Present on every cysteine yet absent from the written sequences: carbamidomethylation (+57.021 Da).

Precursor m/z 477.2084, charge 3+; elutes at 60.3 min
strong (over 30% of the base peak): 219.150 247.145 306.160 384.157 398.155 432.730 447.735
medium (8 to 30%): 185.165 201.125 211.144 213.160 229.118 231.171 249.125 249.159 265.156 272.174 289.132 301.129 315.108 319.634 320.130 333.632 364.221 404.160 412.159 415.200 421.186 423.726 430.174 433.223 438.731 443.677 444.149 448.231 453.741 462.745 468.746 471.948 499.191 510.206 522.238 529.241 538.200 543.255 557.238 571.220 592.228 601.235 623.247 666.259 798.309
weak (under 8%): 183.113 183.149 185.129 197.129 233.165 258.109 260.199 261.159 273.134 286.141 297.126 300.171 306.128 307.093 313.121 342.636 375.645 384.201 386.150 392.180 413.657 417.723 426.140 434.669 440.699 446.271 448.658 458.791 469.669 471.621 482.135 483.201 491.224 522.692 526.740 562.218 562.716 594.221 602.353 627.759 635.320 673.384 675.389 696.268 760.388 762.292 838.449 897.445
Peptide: AIWEQELTDMR plus a calcium ion in place of two protons (+37.947 Da), site not determined 0.40
Neutral mass: 1428.603 Da
Interpreted peaks:
mz,ion
185.129,b_2
289.132,y_2-17
306.160,y_2
404.160,y_3-17
421.186,y_3
510.206,a_4
522.238,y_4
538.200,b_4
623.247,y_9^2+
635.320,y_5
666.259,b_5

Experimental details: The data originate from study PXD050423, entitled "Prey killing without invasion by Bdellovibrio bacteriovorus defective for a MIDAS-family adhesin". Enzymatic digestion was performed using trypsin. The measurements used Q Exactive as the mass spectrometer and HCD for fragmentation.